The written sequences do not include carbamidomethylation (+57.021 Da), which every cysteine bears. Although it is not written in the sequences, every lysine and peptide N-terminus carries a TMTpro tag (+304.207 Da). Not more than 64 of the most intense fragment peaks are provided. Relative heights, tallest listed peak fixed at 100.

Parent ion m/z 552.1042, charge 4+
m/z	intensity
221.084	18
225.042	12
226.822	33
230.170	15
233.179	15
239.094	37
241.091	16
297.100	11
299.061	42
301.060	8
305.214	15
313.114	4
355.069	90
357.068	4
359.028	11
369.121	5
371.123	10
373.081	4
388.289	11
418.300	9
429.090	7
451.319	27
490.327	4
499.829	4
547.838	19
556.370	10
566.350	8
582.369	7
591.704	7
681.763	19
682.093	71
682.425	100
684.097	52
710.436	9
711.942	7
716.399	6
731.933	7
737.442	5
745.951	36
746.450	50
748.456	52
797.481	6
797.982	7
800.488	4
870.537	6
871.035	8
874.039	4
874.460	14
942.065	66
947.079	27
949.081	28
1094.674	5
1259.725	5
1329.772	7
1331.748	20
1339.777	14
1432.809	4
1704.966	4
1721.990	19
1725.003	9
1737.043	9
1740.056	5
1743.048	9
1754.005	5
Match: LKEDIKDK
Assignment confidence: 90%
PTMs: only the fixed ones | Elemental formula: C75[13C]28H177N15[15N]8O27 | Theoretical neutral mass: 2204.3886 Da | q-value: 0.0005 | Species: Bdellovibrio bacteriovorus | Measured neutral mass: 2204.388 Da | Residues the ladder does not order: K2-E3
Identified fragments: 305.214 [tag ion]; 418.300 [b1]; 451.319 [y1]; 490.327 [b3++]; 499.829 [y3++]; 547.838 [b4++]; 556.370 [y4++]; 566.350 [y2]; 1094.674 [b4]

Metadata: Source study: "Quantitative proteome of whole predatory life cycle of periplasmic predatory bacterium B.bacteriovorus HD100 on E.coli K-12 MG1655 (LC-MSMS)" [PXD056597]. The biological material was derived from Bdellovibrio bacteriovorus HD100. Sample conditions: strain: HD100 and K-12 MG1655; material: cell pellet; genotype: wild type; medium: Ca/HEPES buffer. The proteins had been digested by trypsin. Data acquired on Orbitrap Fusion Lumos.